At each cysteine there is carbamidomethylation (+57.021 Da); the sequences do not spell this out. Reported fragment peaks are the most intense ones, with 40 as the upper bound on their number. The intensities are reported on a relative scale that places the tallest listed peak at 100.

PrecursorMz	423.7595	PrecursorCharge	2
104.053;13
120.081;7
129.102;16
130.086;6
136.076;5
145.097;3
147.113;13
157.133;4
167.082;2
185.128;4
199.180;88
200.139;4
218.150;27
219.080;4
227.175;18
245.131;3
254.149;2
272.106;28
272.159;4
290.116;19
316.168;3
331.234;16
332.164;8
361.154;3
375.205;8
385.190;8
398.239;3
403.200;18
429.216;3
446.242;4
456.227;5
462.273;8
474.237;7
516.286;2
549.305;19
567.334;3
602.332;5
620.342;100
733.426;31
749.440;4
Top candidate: LLASMLAK
Probability: 99%
Not ruled out: none close
Mods: none
Precursor error: -0.0 ppm
Matched intensity: 88%
Bonds covered: 7 of 7
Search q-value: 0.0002
From protein: Phosphoribosyl pyrophosphate synthase-associated protein 1 (PRPSAP1, Q14558)
Protein's organism: Homo sapiens
Order not fixed by the main ion series: none
Peak identities:
104.053,M immonium
129.102,y1-18
130.086,y1-17
147.113,y1
157.133,int(LA-28)
185.128,int(LA)
199.180,a2
200.139,y2-18
218.150,y2
219.080,int(SM)
227.175,b2
245.131,int(ML)
254.149,int(LAS-18)
272.106,int(ASM-18)
272.159,int(LAS)
290.116,int(ASM)
316.168,int(MLA)
331.234,y3
332.164,int(SML)
403.200,int(LASM)
462.273,y4
516.286,b5
549.305,y5
602.332,y6-18
620.342,y6
733.426,y7

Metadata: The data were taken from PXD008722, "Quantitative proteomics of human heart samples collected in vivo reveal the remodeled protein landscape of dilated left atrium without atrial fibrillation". The sample was sourced from Homo sapiens. Proteins were cut into peptides with trypsin. Instrument = Q Exactive; fragmentation = HCD.